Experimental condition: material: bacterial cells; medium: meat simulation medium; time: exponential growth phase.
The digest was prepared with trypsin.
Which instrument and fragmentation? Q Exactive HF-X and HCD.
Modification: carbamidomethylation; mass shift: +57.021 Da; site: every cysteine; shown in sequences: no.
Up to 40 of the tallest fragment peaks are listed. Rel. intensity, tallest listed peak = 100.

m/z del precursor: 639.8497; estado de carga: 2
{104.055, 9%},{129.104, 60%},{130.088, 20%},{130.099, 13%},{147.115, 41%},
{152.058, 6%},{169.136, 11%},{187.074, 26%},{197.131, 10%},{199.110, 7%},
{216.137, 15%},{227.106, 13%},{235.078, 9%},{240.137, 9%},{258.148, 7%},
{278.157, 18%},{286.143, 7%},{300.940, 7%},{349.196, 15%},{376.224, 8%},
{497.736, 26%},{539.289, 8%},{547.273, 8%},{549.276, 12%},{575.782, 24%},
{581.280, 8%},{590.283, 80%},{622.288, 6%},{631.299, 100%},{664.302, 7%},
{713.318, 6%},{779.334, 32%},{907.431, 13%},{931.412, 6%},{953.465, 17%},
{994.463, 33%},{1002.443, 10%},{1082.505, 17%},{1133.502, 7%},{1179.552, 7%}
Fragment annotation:
147.115,y1
575.782,y11++
130.088,y1-NH3
104.055,immonium M
ID: KNVTIETGAM(ox)AK, 60%